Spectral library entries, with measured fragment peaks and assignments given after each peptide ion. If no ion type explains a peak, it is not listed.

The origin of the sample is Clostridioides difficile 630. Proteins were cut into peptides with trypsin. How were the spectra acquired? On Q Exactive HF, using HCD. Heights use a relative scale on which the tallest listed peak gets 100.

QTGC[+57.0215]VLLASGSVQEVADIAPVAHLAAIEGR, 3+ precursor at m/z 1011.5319
232.140	12	y2
258.109	6	int. QE
287.135	21	b3
357.178	6	int. VQE
361.183	9	y3
430.139	64	b4-NH3
474.269	7	y4
529.208	100	b5-NH3
545.306	10	y5
567.326	7	y11++
616.342	14	y6
642.292	77	b6-NH3
729.432	10	y7
755.376	21	b7-NH3
826.415	9	b8-NH3
866.480	19	y8
930.503	6	y18++
937.521	11	y9
1023.546	5	y20++
1052.071	11	y21++
1095.580	21	y22++
1131.104	29	y23++
1133.644	86	y11
1187.646	18	y24++
1204.680	56	y12
1244.181	8	y25++
1317.769	21	y13
1432.794	18	y14
1503.825	30	y15
1602.912	11	y16
Estimated probability: 99%

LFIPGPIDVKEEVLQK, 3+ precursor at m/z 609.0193
101.071	5	imm. Q
120.081	45	imm. F
127.087	5	int. PG-CO
129.103	18	y1-H2O
130.087	7	y1-NH3
147.113	10	y1
155.082	15	int. PG
214.155	10	int. LQ-CO
233.165	100	a2
242.150	8	int. LQ
257.161	8	y2-H2O
258.144	14	y2-NH3
261.160	91	b2
275.172	8	y2
326.172	7	int. PID
365.218	8	int. IPGP
388.255	8	y3
480.246	17	int. PGPID
486.788	5	y8++
487.320	6	y4
649.373	22	y11++
677.883	16	y12++
726.410	57	y13++
745.416	10	y6
782.952	5	y14++
873.504	12	y7
972.577	13	y8
1087.604	16	y9
Estimated probability: 99%

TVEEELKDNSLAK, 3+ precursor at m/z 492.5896
102.055	11	imm. E
129.102	38	y1-H2O
130.086	14	y1-NH3
147.113	21	y1
173.129	100	a2
201.123	15	b2
218.150	10	y2
370.124	5	int. EEE-H2O
388.133	5	int. EEE
629.321	22	y6-H2O
638.332	19	y11++
647.336	15	y6
775.434	12	y7
888.518	5	y8
Estimated probability: 99%

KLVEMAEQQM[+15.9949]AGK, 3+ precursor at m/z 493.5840
101.072	13	imm. Q
102.056	39	imm. E
104.053	32	imm. M
129.102	100	y1-H2O
130.086	22	y1-NH3
147.113	44	y1
204.134	24	y2
275.172	28	y3
422.211	21	y4
452.287	15	b4-H2O
470.300	33	b4
486.268	15	y5-CH4SO
533.242	14	y5-NH3
550.262	19	y5
601.337	47	b5
661.303	26	y6-NH3
672.375	34	b6
678.325	16	y6
801.413	15	b7
Estimated probability: 99%

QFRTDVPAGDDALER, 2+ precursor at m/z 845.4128
158.092	2	y1-NH3
175.119	37	y1
432.232	2	b3
456.171	3	int. PAGDD
488.284	50	y4
603.309	32	y5
630.301	6	b5-H2O
631.289	6	b5-NH3
648.309	54	b5
730.357	4	b6-NH3
747.378	17	b6
836.407	55	precursor-H2O++
836.903	100	precursor-NH3++
943.448	44	y9
1042.516	43	y10
1087.519	24	b10
1157.546	4	y11
1184.529	4	b11-H2O
1185.521	7	b11-NH3
1202.542	26	b11
1256.570	2	b12-NH3
1258.584	10	y12
1273.576	3	b12
1515.712	13	b14
Estimated probability: 99%